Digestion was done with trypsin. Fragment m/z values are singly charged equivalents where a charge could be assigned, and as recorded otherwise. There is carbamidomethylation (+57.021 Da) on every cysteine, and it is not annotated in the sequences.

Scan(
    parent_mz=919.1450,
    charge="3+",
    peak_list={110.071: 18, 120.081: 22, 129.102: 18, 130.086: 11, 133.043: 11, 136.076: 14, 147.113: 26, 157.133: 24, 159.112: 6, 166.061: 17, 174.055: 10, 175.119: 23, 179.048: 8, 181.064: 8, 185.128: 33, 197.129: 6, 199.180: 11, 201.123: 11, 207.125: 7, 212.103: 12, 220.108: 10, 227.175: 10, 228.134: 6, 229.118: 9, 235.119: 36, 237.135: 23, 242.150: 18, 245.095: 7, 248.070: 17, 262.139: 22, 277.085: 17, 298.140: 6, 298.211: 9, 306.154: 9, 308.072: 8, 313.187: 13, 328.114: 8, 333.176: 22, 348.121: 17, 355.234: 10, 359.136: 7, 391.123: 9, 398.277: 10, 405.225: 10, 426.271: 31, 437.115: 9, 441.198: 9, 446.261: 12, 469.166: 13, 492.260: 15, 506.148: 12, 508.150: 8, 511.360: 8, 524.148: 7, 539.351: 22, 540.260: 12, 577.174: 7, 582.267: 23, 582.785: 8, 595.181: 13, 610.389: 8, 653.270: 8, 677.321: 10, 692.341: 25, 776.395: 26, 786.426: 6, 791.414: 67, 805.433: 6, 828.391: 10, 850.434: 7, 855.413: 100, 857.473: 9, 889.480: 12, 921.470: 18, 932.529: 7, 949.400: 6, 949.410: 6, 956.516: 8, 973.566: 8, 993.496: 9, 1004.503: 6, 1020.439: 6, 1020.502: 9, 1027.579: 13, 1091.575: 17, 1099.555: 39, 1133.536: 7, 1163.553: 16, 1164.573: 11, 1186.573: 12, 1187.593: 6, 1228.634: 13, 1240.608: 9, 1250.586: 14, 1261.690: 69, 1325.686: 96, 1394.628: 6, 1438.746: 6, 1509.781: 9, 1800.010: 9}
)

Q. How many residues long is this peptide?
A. 27 residues in total.

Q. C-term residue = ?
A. K, lysine.

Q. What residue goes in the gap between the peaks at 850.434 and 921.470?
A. The spacing comes out at 71.036. That corresponds to alanine (A), residue mass 71.037.

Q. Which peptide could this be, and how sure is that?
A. {"IASCM[+15.9949]EALGALLALPHAVAASM[+15.9949]VLADK": "99%"}

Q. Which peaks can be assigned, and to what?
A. 147.113: y1 +K | 262.139: y2 +D | 333.176: y3 +A | 446.261: y4 +L | 850.434: y8 | 921.470: y9 +A | 1091.575: y11 +AV | 1228.634: y12 +H | 1325.686: y13 +P | 932.529: y19++ | 185.128: b2 +IA | 949.410: b9 | 1020.439: b10 +A | 1133.536: b11 +L | 129.102: y1-H2O | 130.086: y1-NH3 | 857.473: y9-CH4SO | 1027.579: y11-CH4SO | 1261.690: y13-CH4SO | 828.391: b8-CH4SO | 157.133: a2 | 242.150: int ALG | 298.211: int ALL | 306.154: int PHA | 313.187: int ALGA | 348.121: int M[+15.9949]EA | 355.234: int LGAL | 405.225: int PHAV | 437.115: int CM[+15.9949]E | 508.150: int CM[+15.9949]EA | 524.148: int SCM[+15.9949]E | 110.071: Imm-H | 133.043: Imm-C(cam)

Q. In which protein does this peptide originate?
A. Fatty acid synthase (SFRICE_016610, A0A2H1WN88, Spodoptera frugiperda), residues 2046 to 2072 (shared; other genes: 1).

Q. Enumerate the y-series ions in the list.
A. y1, y2, y3, y4, y8, y9, y11, y12, y13 and y19.

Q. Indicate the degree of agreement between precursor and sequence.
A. +0.5 ppm, based on a calculated m/z of 919.1446.

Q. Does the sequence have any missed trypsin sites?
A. None.